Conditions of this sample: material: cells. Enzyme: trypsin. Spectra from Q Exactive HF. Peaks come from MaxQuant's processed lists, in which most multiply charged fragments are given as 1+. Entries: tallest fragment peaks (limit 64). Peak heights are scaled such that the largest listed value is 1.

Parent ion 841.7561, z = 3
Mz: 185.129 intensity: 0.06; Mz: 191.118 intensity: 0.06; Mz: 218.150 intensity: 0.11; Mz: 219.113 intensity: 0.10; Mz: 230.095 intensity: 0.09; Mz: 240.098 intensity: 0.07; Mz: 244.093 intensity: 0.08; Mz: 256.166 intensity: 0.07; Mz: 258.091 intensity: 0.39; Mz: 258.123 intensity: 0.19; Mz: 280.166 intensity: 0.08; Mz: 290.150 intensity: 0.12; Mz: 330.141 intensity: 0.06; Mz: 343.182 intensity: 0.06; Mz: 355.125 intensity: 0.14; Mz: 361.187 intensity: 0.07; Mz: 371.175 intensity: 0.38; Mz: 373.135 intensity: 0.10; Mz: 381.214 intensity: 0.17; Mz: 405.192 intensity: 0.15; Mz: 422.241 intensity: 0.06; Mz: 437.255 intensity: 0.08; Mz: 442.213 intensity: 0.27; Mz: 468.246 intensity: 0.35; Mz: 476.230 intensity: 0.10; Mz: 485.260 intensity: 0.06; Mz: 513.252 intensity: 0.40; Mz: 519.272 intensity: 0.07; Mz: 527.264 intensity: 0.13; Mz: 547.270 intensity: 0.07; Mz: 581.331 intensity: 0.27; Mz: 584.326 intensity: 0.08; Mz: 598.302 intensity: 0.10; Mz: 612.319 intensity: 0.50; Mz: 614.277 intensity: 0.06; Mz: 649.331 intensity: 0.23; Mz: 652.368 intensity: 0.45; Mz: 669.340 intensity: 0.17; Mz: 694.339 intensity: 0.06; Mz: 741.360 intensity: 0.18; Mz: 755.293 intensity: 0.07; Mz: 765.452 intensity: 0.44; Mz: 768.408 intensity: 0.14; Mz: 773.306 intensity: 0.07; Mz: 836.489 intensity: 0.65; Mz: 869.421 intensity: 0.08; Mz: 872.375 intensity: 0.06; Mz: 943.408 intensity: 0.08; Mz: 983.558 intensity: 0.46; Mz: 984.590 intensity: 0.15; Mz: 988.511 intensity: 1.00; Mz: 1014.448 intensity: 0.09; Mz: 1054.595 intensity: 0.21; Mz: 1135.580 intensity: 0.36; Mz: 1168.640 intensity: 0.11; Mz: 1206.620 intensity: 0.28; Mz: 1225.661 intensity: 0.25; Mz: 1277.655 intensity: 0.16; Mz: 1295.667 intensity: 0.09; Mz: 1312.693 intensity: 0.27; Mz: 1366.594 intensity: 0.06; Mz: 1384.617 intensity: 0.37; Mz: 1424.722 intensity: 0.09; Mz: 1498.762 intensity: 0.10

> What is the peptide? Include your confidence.
GVPC(cam)IAAVEQDASGNAFALALSYAK
Confidence in the match: 99%
Not ruled out: none in contention

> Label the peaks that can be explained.
* 218.150 = y2
* 381.214 = y3
* 468.246 = y4
* 581.331 = y5
* 652.368 = y6
* 765.452 = y7
* 836.489 = y8
* 983.558 = y9
* 1054.595 = y10
* 1168.640 = y11
* 1225.661 = y12
* 1312.693 = y13
* 1498.762 = y15
* 527.264 = b5
* 598.302 = b6
* 669.340 = b7
* 768.408 = b8
* 1295.667 = y13-NH3
* 869.421 = y17-H2O²⁺
* 185.129 = int(IA)
* 191.118 = int(AF-CO)
* 219.113 = int(AF)
* 230.095 = int(PC(cam)-CO)
* 244.093 = int(QD)
* 256.166 = int(IAA)
* 258.091 = int(PC(cam))
* 290.150 = int(AFA)
* 330.141 = int(ASGN)
* 355.125 = int(EQD-H2O)
* 371.175 = int(PC(cam)I)
* 373.135 = int(EQD)
* 442.213 = int(PC(cam)IA)
* 513.252 = int(PC(cam)IAA)
* 612.319 = int(PC(cam)IAAV)

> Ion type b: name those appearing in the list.
b5, b6, b7 and b8.

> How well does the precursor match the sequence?
That is an error of -0.4 ppm, since the calculated m/z is 841.7565.

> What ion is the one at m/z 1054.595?
m/z 1054.595 is labelled y10, which refers to the last 10 residues (AFALALSYAK), charge 1+.